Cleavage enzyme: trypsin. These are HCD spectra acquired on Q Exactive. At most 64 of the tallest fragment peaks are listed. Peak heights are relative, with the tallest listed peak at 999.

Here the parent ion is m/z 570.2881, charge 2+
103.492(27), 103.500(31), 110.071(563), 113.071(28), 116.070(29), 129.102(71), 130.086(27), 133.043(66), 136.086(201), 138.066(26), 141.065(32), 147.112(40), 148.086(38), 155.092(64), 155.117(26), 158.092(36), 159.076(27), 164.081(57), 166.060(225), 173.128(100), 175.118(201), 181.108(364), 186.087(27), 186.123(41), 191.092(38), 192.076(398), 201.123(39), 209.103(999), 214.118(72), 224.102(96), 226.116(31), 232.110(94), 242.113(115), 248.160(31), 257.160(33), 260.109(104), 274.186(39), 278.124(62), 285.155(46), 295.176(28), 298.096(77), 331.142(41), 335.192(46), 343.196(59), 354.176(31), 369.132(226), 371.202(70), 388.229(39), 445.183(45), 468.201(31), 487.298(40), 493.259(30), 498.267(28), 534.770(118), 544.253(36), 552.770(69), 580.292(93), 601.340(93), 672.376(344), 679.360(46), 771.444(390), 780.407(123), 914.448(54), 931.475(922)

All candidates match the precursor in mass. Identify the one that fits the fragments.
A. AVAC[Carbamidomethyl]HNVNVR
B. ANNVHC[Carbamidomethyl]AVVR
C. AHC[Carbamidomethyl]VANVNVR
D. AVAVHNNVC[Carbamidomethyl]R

AHC[Carbamidomethyl]VANVNVR (C).

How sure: secure, 99%
Labelled peaks: 175.12 -> y1, 274.19 -> y2, 388.23 -> y3, 487.30 -> y4, 601.34 -> y5, 672.38 -> y6, 771.44 -> y7, 931.48 -> y8, 534.77 -> y9 2+, 209.10 -> b2, 369.13 -> b3, 468.20 -> b4, 158.09 -> y1-NH3, 257.16 -> y2-NH3, 371.20 -> y3-NH3, 914.45 -> y8-NH3, 191.09 -> b2-H2O, 181.11 -> a2, 186.09 -> int. AN, 186.12 -> int. NV-CO, 214.12 -> int. NV, 285.16 -> int. VAN, 298.10 -> int. HC[Carbamidomethyl], 331.14 -> int. C[Carbamidomethyl]VA, 445.18 -> int. C[Carbamidomethyl]VAN, 110.07 -> immonium H, 133.04 -> immonium C(cam)